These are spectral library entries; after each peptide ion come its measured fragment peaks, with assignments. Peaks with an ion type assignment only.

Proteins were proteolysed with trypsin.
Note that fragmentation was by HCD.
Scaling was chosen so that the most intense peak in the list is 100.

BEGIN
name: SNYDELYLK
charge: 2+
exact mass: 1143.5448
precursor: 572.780
943.4875(43) = y7
780.4120(33) = y6
423.2603(33) = y3
408.1423(20) = internal-YDE
358.1637(26) = internal-DEL
260.1975(29) = y2
202.0822(61) = b2
147.1131(86) = y1
136.0752(100) = imm Y
129.1024(92) = y1-18
END
Match confidence: 99%

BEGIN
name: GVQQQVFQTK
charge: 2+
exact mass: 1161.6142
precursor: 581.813
989.5109(18) = y8-17
861.4440(12) = y7-17
750.4144(19) = y6
733.3929(20) = y6-17
622.3602(11) = y5
523.2867(43) = y4
494.7656(20) = y8-18^2
376.2241(9) = y3
359.1914(14) = y3-17
285.1548(13) = b3
257.1234(17) = internal-QQ
248.1599(34) = y2
230.1505(10) = y2-18
157.0971(21) = b2
147.1128(35) = y1
130.0857(8) = y1-17
129.1021(100) = a2
END
Match confidence: 99%

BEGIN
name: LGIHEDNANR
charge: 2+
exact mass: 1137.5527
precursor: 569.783
718.3043(72) = y6
589.2685(24) = y5
513.2382(29) = y9^2
474.2416(31) = y4
428.1880(100) = y7^2
175.1186(22) = y1
END
Match confidence: 99%

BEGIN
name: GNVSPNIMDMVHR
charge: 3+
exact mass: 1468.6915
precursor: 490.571
1015.4910(45) = y8
788.3524(100) = y6
657.3154(72) = y5
542.2825(34) = y4
175.1191(56) = y1
172.0716(94) = b2
155.0444(30) = b2-17
END
Match confidence: 99%

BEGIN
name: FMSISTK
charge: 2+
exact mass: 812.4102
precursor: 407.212
666.3546(16) = y6
535.3073(45) = y5
335.1927(21) = y3
251.1218(28) = a2
248.1607(12) = y2
147.1128(19) = y1
130.0861(11) = y1-17
129.1022(26) = y1-18
120.0805(100) = imm F
86.0965(30) = imm L/I
END
Match confidence: 99%